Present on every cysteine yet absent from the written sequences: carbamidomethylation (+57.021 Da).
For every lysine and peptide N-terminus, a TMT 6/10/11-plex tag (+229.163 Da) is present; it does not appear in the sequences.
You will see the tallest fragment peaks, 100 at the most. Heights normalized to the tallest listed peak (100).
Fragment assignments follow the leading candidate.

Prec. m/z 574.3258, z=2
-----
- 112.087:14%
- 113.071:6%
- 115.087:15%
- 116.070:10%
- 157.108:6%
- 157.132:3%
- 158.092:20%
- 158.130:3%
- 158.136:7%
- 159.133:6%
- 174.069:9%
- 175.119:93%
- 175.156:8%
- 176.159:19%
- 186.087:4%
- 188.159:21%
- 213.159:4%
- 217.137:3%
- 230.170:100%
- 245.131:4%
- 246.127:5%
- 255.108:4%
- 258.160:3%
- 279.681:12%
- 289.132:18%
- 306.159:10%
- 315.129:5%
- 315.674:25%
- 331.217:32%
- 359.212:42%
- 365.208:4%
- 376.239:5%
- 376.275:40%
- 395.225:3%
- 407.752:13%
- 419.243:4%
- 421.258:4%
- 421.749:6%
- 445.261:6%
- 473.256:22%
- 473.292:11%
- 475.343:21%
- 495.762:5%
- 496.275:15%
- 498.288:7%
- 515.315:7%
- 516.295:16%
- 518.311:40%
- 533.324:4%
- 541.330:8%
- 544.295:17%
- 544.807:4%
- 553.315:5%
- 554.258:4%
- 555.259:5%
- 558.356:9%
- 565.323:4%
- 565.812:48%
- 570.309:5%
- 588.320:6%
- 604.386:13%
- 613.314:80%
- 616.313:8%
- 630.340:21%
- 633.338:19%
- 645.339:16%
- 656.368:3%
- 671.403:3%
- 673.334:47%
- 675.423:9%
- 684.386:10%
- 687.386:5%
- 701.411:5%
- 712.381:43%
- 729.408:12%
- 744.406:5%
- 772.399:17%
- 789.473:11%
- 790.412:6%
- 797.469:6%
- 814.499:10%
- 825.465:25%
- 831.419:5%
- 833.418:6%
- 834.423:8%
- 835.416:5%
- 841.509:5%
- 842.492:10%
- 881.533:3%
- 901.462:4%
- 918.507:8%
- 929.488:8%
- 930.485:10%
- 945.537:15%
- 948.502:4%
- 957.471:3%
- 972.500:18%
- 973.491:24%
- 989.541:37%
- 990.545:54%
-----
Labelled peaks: y1 at 175.119, y2 at 306.159, y3 at 419.243, y4 at 518.311, y5 at 633.338, y6++ at 395.225, b1 at 359.212, b2 at 515.315, b3 at 630.340, b4 at 729.408, b4++ at 365.208, b5 at 842.492, b5++ at 421.749, y1-H2O at 157.108, y1-NH3 at 158.092, y2-NH3 at 289.132, y5-NH3 at 616.313, b2-NH3 at 498.288, b3-NH3 at 613.314, b4-NH3 at 712.381, b5-NH3 at 825.465, a1 at 331.217, a4 at 701.411, a5 at 814.499, p-H2O++ at 565.323, p-NH3++ at 565.812, imm. R-NH3 at 112.087, tag ion at 230.170
Candidate sequences:
#1 ERDVIMR (0.99)
Mass error: -1.0 ppm
Share of listed intensity explained: 47%
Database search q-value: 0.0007
Observed mass: 1146.637 Da
Order not shown by the fragments: none

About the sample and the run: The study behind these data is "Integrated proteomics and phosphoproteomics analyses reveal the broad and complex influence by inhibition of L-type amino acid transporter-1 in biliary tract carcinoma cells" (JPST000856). Organism: Homo sapiens. Recorded for this sample: strain: KKU-213; material: biliary tract cancer cells; extract: whole proteome. Enzyme: trypsin. Measurements were performed with Q Exactive as the instrument.